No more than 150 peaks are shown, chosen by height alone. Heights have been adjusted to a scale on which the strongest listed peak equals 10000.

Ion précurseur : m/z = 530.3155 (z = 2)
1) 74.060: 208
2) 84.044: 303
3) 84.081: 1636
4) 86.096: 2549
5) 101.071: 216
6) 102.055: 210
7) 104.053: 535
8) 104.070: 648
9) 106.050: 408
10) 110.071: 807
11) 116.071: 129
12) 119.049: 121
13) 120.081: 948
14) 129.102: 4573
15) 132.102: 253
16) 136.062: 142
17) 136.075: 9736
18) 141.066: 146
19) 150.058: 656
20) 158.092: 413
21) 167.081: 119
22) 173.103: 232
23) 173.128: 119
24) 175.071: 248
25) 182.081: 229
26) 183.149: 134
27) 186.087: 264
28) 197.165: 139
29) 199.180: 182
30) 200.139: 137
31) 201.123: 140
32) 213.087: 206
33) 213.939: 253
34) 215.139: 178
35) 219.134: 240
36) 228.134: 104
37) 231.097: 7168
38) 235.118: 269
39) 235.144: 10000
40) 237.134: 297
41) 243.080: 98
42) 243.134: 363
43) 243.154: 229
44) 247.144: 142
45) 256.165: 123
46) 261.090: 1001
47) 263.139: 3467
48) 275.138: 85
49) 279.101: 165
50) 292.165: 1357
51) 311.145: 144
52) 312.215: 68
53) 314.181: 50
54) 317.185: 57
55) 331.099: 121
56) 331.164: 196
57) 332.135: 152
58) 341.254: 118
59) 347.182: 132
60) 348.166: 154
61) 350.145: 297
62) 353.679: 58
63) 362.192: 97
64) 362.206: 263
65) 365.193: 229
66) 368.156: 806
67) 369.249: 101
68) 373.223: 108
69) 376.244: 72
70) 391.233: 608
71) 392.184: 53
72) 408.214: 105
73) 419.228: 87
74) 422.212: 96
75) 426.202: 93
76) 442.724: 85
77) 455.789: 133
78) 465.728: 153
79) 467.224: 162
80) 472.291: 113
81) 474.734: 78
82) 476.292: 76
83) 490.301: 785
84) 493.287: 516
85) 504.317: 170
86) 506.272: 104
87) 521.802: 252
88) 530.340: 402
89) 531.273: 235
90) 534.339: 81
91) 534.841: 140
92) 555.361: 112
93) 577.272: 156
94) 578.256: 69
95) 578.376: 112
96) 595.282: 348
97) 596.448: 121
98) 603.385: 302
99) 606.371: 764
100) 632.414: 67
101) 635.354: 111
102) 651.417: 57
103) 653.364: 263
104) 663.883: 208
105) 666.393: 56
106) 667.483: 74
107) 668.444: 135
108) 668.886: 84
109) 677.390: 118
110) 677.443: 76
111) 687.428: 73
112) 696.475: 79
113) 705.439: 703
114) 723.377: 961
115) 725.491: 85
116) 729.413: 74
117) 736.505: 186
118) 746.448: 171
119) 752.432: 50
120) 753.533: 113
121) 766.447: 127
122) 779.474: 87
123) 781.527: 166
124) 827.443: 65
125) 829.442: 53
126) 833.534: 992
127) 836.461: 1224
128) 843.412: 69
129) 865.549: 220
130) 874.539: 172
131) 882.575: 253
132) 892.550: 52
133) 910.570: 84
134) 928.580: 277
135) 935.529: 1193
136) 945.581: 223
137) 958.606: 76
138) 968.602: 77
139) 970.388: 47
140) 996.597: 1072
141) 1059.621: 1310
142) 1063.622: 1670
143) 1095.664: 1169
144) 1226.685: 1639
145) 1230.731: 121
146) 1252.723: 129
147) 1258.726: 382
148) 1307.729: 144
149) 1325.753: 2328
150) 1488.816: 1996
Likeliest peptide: NAKKILLEM
Confidence: 90%
PTMs: none
Precursor mass error: +0.6 ppm
Explained intensity: 13%
Backbone bonds with an ion: 7 of 8
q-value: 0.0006
Species: Homo sapiens
Measured neutral mass: 1058.616 Da
Interpreted peaks: 150.058 y1, 279.101 y2, 392.184 y3, 746.448 y6, 874.539 y7, 945.581 y8, 186.087 b2, 314.181 b3, 555.361 b5, 668.444 b6, 781.527 b7, 910.570 b8, 455.789 b8²⁺, 261.090 y2-H2O, 651.417 b6-NH3, 158.092 a2, 753.533 a7, 882.575 a8, 521.802 p-NH3²⁺, 1059.621 p, 84.044 imm(E-H2O), 84.081 imm(K-NH3), 86.096 imm(L/I), 102.055 imm(E), 104.053 imm(M)

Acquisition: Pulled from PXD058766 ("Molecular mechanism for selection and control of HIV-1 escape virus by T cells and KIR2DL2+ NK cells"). Species listed for the study: Homo sapiens and Human immunodeficiency virus 1. Sample conditions: strain: CD4.221-C*12:02; material: B lymphoblastoid cells; treatment: HIV-1 NL4-3 infection; genotype: virus wild type; time: 3 days post infection; extract: HLA class I peptides (W6/32 immunoprecipitation); fraction: odd fraction pool. The peptides were analyzed without enzymatic digestion. Mass spectrometer: Q Exactive HF.